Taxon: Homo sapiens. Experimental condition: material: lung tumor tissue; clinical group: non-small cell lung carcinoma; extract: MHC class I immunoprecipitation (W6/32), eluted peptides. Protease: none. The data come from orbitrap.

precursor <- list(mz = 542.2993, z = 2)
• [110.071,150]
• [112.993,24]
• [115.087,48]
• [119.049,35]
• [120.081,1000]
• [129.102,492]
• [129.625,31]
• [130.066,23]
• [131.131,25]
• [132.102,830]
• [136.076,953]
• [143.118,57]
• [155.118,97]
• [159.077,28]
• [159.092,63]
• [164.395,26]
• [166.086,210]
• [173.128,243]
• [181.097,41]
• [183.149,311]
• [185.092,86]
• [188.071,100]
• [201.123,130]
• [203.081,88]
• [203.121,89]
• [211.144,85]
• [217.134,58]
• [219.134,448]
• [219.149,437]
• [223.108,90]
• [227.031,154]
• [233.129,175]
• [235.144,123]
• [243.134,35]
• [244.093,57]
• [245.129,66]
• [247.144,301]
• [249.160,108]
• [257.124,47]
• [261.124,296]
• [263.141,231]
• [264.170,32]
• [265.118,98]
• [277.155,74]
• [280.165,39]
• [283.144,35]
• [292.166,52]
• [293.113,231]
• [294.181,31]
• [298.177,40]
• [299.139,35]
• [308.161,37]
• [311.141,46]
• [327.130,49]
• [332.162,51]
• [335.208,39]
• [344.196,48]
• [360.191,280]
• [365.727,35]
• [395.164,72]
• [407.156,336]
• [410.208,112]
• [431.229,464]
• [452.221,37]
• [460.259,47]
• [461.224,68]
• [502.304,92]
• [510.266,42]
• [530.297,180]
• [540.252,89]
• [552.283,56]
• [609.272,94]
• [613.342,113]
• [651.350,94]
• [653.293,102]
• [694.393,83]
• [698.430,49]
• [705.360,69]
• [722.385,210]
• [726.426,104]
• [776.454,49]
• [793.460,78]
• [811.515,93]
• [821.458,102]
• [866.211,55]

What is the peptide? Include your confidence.
1. KYPYVAVML	99%

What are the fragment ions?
[(132.102, "y(1)"), (263.141, "y(2)"), (292.166, "b(2)"), (552.283, "b(4)"), (651.350, "b(5)"), (722.385, "b(6)"), (821.458, "b(7)"), (705.360, "b(6)-NH3"), (264.170, "a(2)"), (694.393, "a(6)"), (793.460, "a(7)"), (360.191, "internal PYV"), (431.229, "internal PYVA"), (530.297, "internal PYVAV"), (136.076, "imm Y")]

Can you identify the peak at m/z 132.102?
Peak at m/z 132.102, assigned y(1): the last residue (L), charge 1+.

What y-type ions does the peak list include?
y1 and y2.

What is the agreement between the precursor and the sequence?
The mass error is +0.6 ppm, as the calculated m/z is 542.2990.